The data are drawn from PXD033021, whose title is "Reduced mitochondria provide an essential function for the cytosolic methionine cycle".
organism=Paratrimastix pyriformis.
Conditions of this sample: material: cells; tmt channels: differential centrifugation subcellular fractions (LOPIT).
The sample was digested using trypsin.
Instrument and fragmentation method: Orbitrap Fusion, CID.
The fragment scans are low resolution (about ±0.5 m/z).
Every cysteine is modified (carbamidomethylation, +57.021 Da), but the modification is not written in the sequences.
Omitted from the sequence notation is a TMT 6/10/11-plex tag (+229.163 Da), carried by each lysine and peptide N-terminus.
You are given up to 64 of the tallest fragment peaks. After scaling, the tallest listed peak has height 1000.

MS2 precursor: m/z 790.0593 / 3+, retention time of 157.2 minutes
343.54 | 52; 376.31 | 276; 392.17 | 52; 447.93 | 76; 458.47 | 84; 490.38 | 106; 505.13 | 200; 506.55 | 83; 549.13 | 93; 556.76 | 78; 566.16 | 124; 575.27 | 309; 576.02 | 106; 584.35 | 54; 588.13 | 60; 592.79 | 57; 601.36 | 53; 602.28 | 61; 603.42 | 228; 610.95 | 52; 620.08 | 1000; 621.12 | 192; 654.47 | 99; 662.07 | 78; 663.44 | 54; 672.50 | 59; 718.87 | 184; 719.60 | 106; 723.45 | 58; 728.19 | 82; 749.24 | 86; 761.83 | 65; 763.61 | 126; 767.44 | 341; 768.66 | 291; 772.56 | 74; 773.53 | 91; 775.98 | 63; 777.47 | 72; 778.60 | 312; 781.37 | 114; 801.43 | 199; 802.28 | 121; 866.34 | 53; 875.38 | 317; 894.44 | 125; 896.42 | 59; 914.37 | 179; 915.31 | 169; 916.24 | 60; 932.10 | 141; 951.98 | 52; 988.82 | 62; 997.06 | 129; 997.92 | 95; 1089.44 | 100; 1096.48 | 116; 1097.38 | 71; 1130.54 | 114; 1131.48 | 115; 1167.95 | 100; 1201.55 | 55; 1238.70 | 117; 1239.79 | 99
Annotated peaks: 376.31 -> y1; 505.13 -> y2; 767.44 -> y4; 914.37 -> y5; 1130.54 -> y7; 1201.55 -> y8; 601.36 -> y8++; 490.38 -> b2; 603.42 -> b3; 763.61 -> b4; 894.44 -> b5; 1096.48 -> b7; 584.35 -> b8++; 1238.70 -> b9; 663.44 -> b10++; 728.19 -> b11++; 801.43 -> b12++; 875.38 -> b13++; 997.06 -> b15++; 602.28 -> y3-H2O; 896.42 -> y5-H2O; 610.95 -> b9-H2O++; 654.47 -> b10-H2O++; 718.87 -> b11-H2O++; 575.27 -> a3 or b8-H2O++; 620.08 -> b9++ or y3; 1097.38 -> b7 isotope; 1239.79 -> b9 isotope
Best match: IFICMDSAASEFFDEK
ID confidence: secure
Theoretical neutral mass: 2367.1533 Da; Mass error: +1.2 ppm; Intensity explained: 57%; Cleavages seen: 13 of 15; Organism: Paratrimastix pyriformis; Stretches of unproven order: I1-F2, D6-S7